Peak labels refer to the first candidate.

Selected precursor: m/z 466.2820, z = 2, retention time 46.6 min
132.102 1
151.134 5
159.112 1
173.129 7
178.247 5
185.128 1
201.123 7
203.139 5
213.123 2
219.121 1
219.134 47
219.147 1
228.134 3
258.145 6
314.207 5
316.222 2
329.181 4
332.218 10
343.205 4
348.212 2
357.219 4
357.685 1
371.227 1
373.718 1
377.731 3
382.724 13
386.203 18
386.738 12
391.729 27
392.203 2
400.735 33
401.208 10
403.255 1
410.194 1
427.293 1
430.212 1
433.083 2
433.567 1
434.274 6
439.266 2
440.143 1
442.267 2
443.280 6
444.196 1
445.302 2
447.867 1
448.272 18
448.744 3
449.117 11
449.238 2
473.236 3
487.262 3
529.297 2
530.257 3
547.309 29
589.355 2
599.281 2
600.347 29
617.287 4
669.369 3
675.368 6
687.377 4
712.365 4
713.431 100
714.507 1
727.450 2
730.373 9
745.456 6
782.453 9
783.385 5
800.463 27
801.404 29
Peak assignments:
y1+	132.102
a2+	159.112
y2-H2O+	201.123
y2+	219.134
y3-H2O+	314.207
y3+	332.218
b3+	343.205
b7-H2O++	348.212
b7++	357.219
int(GSIL)	371.227
b8-H2O++	391.729
b8++	400.735
y4-H2O+	427.293
y4+	445.302
b5+	487.262
y6+	589.355
b6+	600.347
b7+	713.431
y7-H2O+	727.450
y7+	745.456
b8-H2O+	782.453
b8+	800.463
Call: SVRGSILSL
Match probability: 99%
Other candidates: -
Chemical formula: C40H74N12O13 | Explained intensity: 55% | Backbone bonds with an ion: 6 of 8 | Species: Homo sapiens | Neutral mass: 930.549 Da
Another precursor seems to contribute: SAVQSGSLAL (2+, m/z 466.76): y2+ 203.139, b3+ 258.145, y3+ 316.222, b4+ 386.203, y4+ 403.255, b5+ 473.236, b6+ 530.257, y6+ 547.309, b7+ 617.287, y7+ 675.368, b8+ 730.373

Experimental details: Material from Homo sapiens was analysed. Sample conditions: material: CD34-enriched hematopoietic progenitor cells from mobilized blood; clinical group: benign (no hematological malignancy); extract: HLA class I peptides (W6/32 immunoaffinity); method: nano-LC-MS/MS, Orbitrap Fusion Lumos, CID, positive. The peptides were measured without protease digestion. The fragmentation method was CID.